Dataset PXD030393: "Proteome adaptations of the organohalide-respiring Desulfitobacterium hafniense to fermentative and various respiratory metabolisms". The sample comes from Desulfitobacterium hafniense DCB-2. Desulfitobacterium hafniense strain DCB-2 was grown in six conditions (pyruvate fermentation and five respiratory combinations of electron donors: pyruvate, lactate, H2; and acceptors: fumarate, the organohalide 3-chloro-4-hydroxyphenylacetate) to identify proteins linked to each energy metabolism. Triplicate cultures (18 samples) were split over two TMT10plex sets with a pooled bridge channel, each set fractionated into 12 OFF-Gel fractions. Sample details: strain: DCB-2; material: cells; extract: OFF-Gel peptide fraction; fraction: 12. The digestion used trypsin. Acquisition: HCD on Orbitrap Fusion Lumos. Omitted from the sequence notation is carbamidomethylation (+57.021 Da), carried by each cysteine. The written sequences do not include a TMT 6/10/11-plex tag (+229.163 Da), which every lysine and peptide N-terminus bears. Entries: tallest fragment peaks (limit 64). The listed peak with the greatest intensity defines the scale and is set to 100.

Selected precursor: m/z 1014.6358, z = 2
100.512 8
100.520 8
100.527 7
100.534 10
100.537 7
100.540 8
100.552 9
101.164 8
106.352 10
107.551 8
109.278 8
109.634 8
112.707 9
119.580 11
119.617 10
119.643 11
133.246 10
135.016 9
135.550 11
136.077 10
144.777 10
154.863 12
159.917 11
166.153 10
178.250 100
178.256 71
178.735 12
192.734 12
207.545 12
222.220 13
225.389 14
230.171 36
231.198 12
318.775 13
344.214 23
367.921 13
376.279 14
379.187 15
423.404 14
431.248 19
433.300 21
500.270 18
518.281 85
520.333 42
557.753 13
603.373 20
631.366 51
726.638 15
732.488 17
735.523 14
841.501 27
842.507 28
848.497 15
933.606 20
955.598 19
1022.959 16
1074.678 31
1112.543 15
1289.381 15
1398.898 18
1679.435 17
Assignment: NSSLPLLAASLLVSGK
Conf.: 0.99
Other possibilities: none found
Formula: C86[13C]8H164N20[15N]2O26 | Monoisotopic mass: 2027.2396 Da | Error: +8.6 ppm | Share of listed intensity explained: 38% | Bond coverage: 10 of 15 | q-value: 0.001 | Precursor neutral mass: 2027.257 Da | Order not shown by the fragments: P5-L6, A8-L11, L12-V13
Peak annotations: 230.171 is tag ion, 344.214 is b1, 376.279 is y1, 431.248 is b2, 433.300 is y2, 500.270 is b3-18, 518.281 is b3, 520.333 is y3, 603.373 is a4, 631.366 is b4, 732.488 is y5, 841.501 is b6, 842.507 is b6+i, 1074.678 is y9